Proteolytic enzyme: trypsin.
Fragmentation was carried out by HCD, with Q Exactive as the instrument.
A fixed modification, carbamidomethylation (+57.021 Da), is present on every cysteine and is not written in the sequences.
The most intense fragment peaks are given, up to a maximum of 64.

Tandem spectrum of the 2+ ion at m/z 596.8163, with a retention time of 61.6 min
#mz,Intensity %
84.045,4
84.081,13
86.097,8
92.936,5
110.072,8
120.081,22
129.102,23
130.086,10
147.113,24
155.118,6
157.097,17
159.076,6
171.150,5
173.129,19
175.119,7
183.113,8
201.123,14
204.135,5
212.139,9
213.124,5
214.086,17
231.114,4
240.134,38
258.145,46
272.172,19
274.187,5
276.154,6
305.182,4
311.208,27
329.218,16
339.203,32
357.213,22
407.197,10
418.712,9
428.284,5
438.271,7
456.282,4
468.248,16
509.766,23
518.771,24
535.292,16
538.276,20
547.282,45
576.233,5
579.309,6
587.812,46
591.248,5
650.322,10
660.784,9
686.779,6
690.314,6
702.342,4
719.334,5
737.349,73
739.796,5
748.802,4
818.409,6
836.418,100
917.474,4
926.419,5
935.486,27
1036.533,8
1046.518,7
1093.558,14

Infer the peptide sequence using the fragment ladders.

Precursor m/z 596.8163, charge 2+, neutral mass 1191.618 Da.

Beginning at water plus a proton (19.018), read the y ions from the C-terminus:
y1 147.113: +128.095 = K
y2 276.154: +129.041 = E
y3 407.197: +131.043 = M
y4 535.292: +128.095 = K
y5 650.322: +115.030 = D
y6 737.349: +87.027 = S
y7 836.418: +99.069 = V
y8 935.486: +99.068 = V
y9 1036.533: +101.047 = T
y10 1093.558: +57.025 = G
Interval from the last y ion to the full peptide (MH+): 99.07 = V

We read the b series from the N-terminus, starting from a proton (1.007):
b? 157.097: +156.090 = a mass that would fit R, or G + V
b? 258.145: +101.048 = T
b? 357.213: +99.068 = V
b? 456.282: +99.069 = V
b? 917.474: +461.192 = an open gap
b? 1046.518: +129.044 = E
From: last b ion; to: whole peptide (MH+ - H2O); difference: 128.10 = K

Matched to VGTVVSDKMEK, 1191.617 Da calc.

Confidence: 0.99
Peaks accounted for: {"147.11": "y1 +K", "276.15": "y2 +E", "407.20": "y3 +M", "535.29": "y4 +K", "650.32": "y5 +D", "737.35": "y6 +S", "836.42": "y7 +V", "418.71": "y7++", "935.49": "y8 +V", "468.25": "y8++", "1036.53": "y9 +T", "518.77": "y9++", "1093.56": "y10 +G", "547.28": "y10++", "157.10": "b2 +VG", "258.15": "b3 +T", "357.21": "b4 +V", "456.28": "b5 +V", "917.47": "b9", "1046.52": "b10 +E", "130.09": "y1-NH3", "719.33": "y6-H2O", "818.41": "y7-H2O", "509.77": "y9-H2O++", "538.28": "y10-H2O++", "240.13": "b3-H2O", "339.20": "b4-H2O", "438.27": "b5-H2O", "129.10": "a2", "329.22": "a4", "428.28": "a5", "587.81": "precursor-H2O++", "159.08": "GT internal", "173.13": "TV-CO internal", "183.11": "TV-H2O internal", "201.12": "TV internal", "84.05": "imm. E-H2O", "84.08": "imm. K-NH3"}